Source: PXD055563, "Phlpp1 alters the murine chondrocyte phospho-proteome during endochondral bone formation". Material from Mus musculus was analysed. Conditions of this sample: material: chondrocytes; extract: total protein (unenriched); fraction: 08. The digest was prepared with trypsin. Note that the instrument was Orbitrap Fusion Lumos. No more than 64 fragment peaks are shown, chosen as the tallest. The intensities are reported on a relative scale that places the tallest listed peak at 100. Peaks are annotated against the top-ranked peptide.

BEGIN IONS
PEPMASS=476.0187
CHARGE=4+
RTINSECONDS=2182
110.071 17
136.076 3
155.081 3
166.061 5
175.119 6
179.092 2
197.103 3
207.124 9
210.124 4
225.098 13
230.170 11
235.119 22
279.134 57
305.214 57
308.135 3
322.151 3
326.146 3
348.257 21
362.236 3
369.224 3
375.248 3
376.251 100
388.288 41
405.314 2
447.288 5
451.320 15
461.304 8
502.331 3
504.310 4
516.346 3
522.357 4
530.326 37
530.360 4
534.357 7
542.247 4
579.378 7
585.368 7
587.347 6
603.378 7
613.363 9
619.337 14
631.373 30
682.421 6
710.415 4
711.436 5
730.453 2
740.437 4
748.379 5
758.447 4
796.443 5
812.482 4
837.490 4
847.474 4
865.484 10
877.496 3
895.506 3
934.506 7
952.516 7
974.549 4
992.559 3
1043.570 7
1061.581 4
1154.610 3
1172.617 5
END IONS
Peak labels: y2+ +PY at 279.134 | y3+ +K(tmtpro) at 711.436 | y4+ +T at 812.482 | b1+ +(tmtpro)-A at 376.251 | b3+ +PG at 530.326 | b4+ +T at 631.373 | b6+ +PH at 865.484 | b7+ +S at 952.516 | b4-H2O+ at 613.363 | b5-H2O+ at 710.415 | b6-H2O+ at 847.474 | b7-H2O+ at 934.506 | b9-H2O+ at 1172.617 | a1+ at 348.257 | a3+ at 502.331 | a4+ at 603.378 | a6+ at 837.490 | internal-PG at 155.081 | internal-HS-CO at 197.103 | internal-PH-CO at 207.124 | internal-HS at 225.098 | internal-PH at 235.119 | internal-SHT-H2O at 308.135 | internal-PHS at 322.151 | internal-SHT at 326.146 | internal-TK(tmtpro)-H2O at 516.346 | internal-K(tmtpro)P at 530.360 | internal-TK(tmtpro) at 534.357 | internal-SHTK(tmtpro) at 758.447 | internal-PHSHTK(tmtpro) at 992.559 | Imm-H at 110.071 | Imm-Y at 136.076 | intact tag at 305.214
Proposed sequence: (tmtpro)-APGTPHSHTK(tmtpro)PY
Confidence in the match: 0.99
Mods: a TMTpro tag on the N-terminus and a TMTpro tag on K10
Formula: C74[13C]14H135N19[15N]4O23
Precursor mass error: +0.2 ppm
Explained intensity: 70%
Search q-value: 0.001
Neutral mass: 1900.046 Da
Cleavage: one end was not made by the enzyme
Residues the ladder does not order: P2-G3, P5-H6, P11-Y12